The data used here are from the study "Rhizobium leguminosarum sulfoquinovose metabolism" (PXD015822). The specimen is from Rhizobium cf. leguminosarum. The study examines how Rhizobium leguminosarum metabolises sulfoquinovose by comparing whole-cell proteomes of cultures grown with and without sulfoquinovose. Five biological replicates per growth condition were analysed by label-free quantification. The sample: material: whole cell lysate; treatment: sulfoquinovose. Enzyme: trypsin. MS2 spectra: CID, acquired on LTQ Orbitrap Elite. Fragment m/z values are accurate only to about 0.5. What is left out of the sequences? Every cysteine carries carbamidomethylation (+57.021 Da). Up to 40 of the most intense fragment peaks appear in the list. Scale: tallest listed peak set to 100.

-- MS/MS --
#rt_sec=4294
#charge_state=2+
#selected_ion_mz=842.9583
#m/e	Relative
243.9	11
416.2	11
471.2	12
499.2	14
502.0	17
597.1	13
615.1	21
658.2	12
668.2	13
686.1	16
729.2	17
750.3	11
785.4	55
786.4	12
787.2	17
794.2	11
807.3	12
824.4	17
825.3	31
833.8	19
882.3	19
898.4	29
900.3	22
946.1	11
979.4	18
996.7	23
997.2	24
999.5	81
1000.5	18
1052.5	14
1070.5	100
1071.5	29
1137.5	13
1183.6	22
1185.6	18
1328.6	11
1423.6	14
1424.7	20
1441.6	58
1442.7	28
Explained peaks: y10 1070.5; y9 999.5; b14 1441.6; y7 785.4; y8 898.4; y10 13C 1071.5; b14 13C 1442.7; y11 1183.6; b9 900.3; b6 615.1; b14-NH3 1424.7; b9-H2O 882.3; precursor-H2O 2+ 833.8; y9 13C 1000.5; b8 787.2; b5 502.0; b7 686.1; y10-H2O 1052.5; b14-H2O 1423.6; b6-H2O 597.1; b7-H2O 668.2; y4 471.2; y7 13C 786.4; a7 658.2; y2 243.9; b13 1328.6
Best match: LTDGDIATLNTVNIPK [very strong, 99%]
Elemental formula: C73H125N19O26; Precursor mass error: -1.3 ppm; Bonds covered: 8 of 15; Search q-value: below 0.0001; Precursor neutral mass: 1683.902 Da; Order taken from the database: L1-D5, N10-V12, P15-K16